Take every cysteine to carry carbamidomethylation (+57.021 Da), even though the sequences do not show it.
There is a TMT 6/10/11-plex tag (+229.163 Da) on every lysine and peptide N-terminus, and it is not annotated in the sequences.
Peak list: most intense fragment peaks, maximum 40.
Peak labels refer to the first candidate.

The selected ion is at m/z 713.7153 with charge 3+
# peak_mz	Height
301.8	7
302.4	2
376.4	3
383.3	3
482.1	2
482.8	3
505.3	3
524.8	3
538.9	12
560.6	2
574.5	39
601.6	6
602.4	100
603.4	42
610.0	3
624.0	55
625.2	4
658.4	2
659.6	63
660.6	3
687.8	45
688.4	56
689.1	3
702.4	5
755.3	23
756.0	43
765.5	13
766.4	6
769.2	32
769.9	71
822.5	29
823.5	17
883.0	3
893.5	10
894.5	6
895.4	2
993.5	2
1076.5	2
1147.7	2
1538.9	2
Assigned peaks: y3 = 602.4 | b10^2 = 659.6 | b9^2 = 624.0 | b11^2 = 687.8 | y3 isotope = 603.4 | b8^2 = 574.5 | b12^2 = 769.2 | y5 = 822.5 | y5 isotope = 823.5 | y4 = 765.5 | b7^2 = 538.9 | y6 = 893.5 | y3^2 = 301.8 | y4 isotope = 766.4 | y6 isotope = 894.5 | b4 = 702.4 | y2 = 505.3 | y4^2 = 383.3 | y1 = 376.4 | b7 = 1076.5 | b8 = 1147.7
Potential peptides:
- HGDYFNIAVAGYPEK (prob. 99%)
Modifications: only the fixed ones
Chemical formula: C94[13C]8H149N21[15N]2O27
Cleavages seen: 9 of 14
Protein match: Methylenetetrahydrofolate reductase 1 (PAPYR_5097, A0ABQ8UQQ9)
Residues: 143-157
Protein's organism: Paratrimastix pyriformis
Measured neutral mass: 2138.124 Da

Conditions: Sample organism: Paratrimastix pyriformis. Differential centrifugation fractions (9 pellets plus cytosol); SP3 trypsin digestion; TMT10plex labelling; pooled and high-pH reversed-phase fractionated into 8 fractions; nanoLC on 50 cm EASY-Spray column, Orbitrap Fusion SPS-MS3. The protease here was trypsin. Fragmentation was carried out by CID, with Orbitrap Fusion as the instrument. Low-resolution MS/MS; allow 0.5 m/z on fragment masses.